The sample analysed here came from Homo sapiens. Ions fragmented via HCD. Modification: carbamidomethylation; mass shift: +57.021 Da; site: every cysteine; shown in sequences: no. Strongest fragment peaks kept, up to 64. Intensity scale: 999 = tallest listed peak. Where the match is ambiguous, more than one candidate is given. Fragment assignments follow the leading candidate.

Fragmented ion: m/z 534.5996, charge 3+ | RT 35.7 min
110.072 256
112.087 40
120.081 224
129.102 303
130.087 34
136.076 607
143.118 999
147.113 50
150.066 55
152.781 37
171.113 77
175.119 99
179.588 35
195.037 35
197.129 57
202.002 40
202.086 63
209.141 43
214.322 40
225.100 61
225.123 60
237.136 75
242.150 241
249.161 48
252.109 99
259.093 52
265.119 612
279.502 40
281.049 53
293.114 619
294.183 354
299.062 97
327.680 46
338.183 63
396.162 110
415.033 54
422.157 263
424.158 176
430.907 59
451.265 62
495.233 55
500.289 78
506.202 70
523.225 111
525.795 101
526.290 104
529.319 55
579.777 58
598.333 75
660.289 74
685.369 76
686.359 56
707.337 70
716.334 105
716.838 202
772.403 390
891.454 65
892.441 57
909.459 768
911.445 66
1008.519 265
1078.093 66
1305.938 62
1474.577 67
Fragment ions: 175.119 y1; 338.183 y2; 451.265 y3; 598.333 y4; 685.369 y5; 772.403 y6; 909.459 y7; 1008.519 y8; 716.334 y12++; 171.113 b2; 891.454 y7-H2O; 892.441 y7-NH3; 707.337 y12-H2O++; 143.118 a2; 209.141 internal HV-CO; 225.100 internal HS; 237.136 internal HV; 252.109 internal NH; 424.158 internal GDNH; 110.072 imm(H); 112.087 imm(R-NH3); 120.081 imm(F); 136.076 imm(Y)
Assignment: GLGDNHVHSSFIYR
Assignment confidence: firm, 99%
Calculated mass: 1600.7746 Da; Error: +1.5 ppm; Bonds covered: 9 of 13; Protein match: Bone morphogenetic protein 5 (BMP5, P22003); Organism: Homo sapiens